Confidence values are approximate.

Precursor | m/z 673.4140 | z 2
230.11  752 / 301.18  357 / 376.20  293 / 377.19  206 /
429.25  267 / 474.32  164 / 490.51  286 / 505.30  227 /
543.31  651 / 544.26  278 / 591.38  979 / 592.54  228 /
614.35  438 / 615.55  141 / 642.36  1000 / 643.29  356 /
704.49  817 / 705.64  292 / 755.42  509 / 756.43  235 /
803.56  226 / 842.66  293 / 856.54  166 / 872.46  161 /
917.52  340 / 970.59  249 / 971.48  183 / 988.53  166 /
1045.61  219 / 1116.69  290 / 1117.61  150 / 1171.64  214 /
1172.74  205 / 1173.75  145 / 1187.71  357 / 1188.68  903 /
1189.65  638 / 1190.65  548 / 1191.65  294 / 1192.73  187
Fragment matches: [(301.18, "b(1)"), (376.20, "y(1)"), (429.25, "b(2)"), (543.31, "b(3)"), (544.26, "b(3) iso1"), (591.38, "y(3)"), (592.54, "y(3) iso1"), (642.36, "b(4)"), (643.29, "b(4) iso1"), (704.49, "y(4)"), (705.64, "y(4) iso1"), (755.42, "b(5)"), (756.43, "b(5) iso1"), (803.56, "y(5)"), (856.54, "b(6)"), (917.52, "y(6)"), (970.59, "b(7)"), (971.48, "b(7) iso1"), (1045.61, "y(7)")]
Peptide: (tmt)-AQNVITNK(tmt) 0.99
Modifications: a TMT 6/10/11-plex tag on the N-terminus and a TMT 6/10/11-plex tag on K8; Error: +0.3 ppm; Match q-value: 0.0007; Protein match: Prolyl endopeptidase (PECAL_3P09550, A0A8J2X200); Precursor neutral mass: 1344.813 Da

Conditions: The sample analysed here came from Pelagomonas calceolata. Sample details: strain: CCMP1756; material: cells; medium: Aquil synthetic seawater; mixed conditions: iron replete, deplete and resupply at high and low light, day and night, plus pooled reference; fraction: 3. For digestion, trypsin was used. The measurements used LTQ Orbitrap Velos as the mass spectrometer and CID for fragmentation. Fragment tolerance: 0.5 m/z.